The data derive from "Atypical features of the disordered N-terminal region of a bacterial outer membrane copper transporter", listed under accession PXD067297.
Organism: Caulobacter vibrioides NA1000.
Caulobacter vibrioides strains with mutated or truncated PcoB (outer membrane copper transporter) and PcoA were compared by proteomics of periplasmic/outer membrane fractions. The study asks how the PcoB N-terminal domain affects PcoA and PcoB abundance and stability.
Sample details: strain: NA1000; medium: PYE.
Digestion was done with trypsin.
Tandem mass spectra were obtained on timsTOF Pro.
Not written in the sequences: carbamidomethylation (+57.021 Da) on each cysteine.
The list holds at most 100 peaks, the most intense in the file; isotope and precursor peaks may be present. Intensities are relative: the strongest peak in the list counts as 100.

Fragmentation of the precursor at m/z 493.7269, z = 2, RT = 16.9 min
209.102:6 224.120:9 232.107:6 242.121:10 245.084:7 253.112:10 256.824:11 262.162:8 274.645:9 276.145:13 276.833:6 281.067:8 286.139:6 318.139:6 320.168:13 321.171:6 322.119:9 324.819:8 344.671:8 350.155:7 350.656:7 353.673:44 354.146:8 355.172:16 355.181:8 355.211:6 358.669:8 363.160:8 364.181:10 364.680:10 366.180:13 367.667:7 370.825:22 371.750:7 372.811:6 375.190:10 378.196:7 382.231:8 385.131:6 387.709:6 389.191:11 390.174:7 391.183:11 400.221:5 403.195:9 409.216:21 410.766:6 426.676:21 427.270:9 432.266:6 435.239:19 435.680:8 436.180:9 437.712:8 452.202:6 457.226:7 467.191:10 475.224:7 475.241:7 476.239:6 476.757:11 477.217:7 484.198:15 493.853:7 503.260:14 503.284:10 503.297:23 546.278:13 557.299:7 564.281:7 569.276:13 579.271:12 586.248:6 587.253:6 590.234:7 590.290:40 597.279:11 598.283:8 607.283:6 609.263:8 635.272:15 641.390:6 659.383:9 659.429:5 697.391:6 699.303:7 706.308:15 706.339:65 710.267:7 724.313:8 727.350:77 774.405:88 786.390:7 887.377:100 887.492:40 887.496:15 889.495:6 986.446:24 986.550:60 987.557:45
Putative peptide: VCHSLHAY, 99%
Modifications: only the fixed ones; Chemical formula: C43H63N13O12S; Calculated monoisotopic mass: 985.4440 Da; Precursor mass error: -4.8 ppm; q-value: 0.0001; Residues the ladder does not order: none
Matched peaks: 887.377 is y7, 727.350 is y6, 590.290 is y5, 986.446 is precursor, 409.216 is SLHA internal, 355.172 is y6-H2O 2+, 484.198 is b4, 503.260 is y4, 579.271 is b5-H2O, 597.279 is b5, 364.181 is y6 2+, 403.195 is b7 2+, 358.669 is b6-H2O 2+, 598.283 is b5 isotope, 390.174 is y3, 475.241 is HSLH internal, 367.667 is b6 2+, 232.107 is a2